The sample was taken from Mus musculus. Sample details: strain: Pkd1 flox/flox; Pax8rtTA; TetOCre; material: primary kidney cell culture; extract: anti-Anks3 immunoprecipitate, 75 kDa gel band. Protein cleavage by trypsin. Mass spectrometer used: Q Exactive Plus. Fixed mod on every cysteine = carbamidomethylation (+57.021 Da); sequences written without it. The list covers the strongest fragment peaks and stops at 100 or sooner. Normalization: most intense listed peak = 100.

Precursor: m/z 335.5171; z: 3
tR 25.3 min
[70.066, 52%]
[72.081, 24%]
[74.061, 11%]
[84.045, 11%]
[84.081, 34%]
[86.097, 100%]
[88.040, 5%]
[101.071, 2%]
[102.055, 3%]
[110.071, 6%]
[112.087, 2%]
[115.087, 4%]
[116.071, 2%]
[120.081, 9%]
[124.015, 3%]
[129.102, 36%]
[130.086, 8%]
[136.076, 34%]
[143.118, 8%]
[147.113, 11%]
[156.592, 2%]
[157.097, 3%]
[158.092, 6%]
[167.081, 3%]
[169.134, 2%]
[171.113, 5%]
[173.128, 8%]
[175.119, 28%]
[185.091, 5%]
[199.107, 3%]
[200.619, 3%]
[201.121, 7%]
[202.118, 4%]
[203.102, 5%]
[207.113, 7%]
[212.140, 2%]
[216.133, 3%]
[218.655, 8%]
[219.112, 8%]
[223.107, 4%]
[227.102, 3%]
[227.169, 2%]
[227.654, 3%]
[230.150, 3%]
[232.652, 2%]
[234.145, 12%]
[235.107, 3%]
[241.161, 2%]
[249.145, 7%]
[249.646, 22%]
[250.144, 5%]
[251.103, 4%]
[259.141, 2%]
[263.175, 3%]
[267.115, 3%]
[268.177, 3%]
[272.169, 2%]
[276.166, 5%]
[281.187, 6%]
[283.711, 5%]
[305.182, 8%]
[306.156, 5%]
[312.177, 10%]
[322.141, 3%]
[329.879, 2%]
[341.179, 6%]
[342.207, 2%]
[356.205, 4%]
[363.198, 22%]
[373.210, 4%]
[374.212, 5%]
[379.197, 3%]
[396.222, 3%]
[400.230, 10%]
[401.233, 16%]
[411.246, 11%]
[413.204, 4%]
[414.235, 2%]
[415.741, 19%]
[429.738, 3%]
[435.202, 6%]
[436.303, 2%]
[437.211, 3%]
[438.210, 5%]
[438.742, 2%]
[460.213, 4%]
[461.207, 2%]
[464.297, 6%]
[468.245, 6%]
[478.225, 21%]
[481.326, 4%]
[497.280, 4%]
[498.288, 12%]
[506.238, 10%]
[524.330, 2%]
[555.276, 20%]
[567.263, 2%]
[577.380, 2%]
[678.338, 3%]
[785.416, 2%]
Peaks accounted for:
y1 +R 175.12
y2 +T 276.17
y3 +S 363.20
y4 +D 478.23
y6 +SL 678.34
b2 +TK 230.15
b4 +PS 414.24
y1-NH3 158.09
y2-NH3 259.14
y4-H2O 460.21
y7-H2O 2+ 379.20
b2-H2O 212.14
b4-H2O 396.22
b4-NH3 2+ 199.11
a1 74.06
int(PSLD) 413.20
P immonium 70.07
K-NH3 immonium 84.08
L/I immonium 86.10
D immonium 88.04
R-NH3 immonium 112.09
Rank 1: TKPSLDSTR - 0.99
PTMs: none | Chemical formula: C41H73N13O16 | Error: -0.4 ppm | Intensity explained: 38% | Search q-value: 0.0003